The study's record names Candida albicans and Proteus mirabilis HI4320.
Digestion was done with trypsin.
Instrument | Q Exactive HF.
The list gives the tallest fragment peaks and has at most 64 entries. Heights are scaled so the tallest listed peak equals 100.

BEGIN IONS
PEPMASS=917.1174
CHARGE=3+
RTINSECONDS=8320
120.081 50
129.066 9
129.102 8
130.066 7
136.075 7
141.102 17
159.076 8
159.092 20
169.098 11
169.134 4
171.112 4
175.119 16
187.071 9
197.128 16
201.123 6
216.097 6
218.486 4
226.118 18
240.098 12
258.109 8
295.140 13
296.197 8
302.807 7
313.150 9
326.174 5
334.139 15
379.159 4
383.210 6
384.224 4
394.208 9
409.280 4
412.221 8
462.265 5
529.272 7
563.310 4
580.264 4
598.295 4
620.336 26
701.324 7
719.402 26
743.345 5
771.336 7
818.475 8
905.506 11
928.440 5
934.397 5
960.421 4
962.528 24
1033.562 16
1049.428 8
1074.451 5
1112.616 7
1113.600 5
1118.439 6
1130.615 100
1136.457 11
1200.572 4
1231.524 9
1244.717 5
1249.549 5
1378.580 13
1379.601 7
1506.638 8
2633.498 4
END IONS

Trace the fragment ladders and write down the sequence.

Precursor at m/z 917.1174 and 3+, hence neutral mass 2748.330 Da.

y ions read from the C-terminal end; the starting point is water plus a proton (19.018):
y1 175.119: +156.101 = R
y? 462.265: +287.146 = maybe M + R, or T + W; order not shown
y? 563.310: +101.045 = T
y? 620.336: +57.026 = G
y? 719.402: +99.066 = V
y? 818.475: +99.073 = V
y? 905.506: +87.031 = S
y? 962.528: +57.022 = G
y? 1033.562: +71.034 = A
y? 1130.615: +97.053 = P
From the last y ion to the whole peptide (MH+): 1618.72 = an unassigned stretch

b series (read from the N-terminus; start 1.007, a proton):
b? 187.071: +186.064 = maybe W, or A + D, or E + G; order not shown
b? 334.139: +147.068 = F
b? 771.336: +437.197 = an unassigned stretch
b? 934.397: +163.061 = Y
b? 1049.428: +115.031 = D
b? 1136.457: +87.029 = S
b? 1249.549: +113.092 = L/I
b? 1378.580: +129.031 = E
b? 1506.638: +128.058 = Q

The complement of y 1130.615 lies 113.09 from b 1506.638: L/I

So far the sequence reads (186.064 Da)F(437.197 Da)YDSLEQLPAGSVVGT(287.146 Da)R, with masses in place of the unread parts. Read L as L or I.

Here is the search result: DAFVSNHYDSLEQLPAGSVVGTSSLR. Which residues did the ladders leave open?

DA weighs 186.064, for the gap of 186.064.
VSNH weighs 437.202, for the gap of 437.197.
SSL weighs 287.148, for the gap of 287.146.
The whole peptide comes to 2748.335 Da, against 2748.330 measured.

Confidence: 0.99
Ion assignments: immonium F 120.081; int AG 129.066; immonium Y 136.075; int PA-CO 141.102; a_2 159.076; int PA 169.098; y_1 175.119; b_2 187.071; int SL 201.123; int AGS 216.097; int PAG 226.118; int EQ-H2O 240.098; int EQ 258.109; int PAGS 313.150; b_3 334.139; int PAGSV 412.221; y_4 462.265; y_5 563.310; y_6 620.336; y_7 719.402; a_7 743.345; b_7 771.336; y_8 818.475; y_9 905.506; b_8 934.397; y_10 962.528; y_11 1033.562; b_9 1049.428; y_12-H2O 1112.616; y_12-NH3 1113.600; b_10-H2O 1118.439; y_12 1130.615; b_10 1136.457; b_11-H2O 1231.524; b_11 1249.549; b_12 1378.580; b_13 1506.638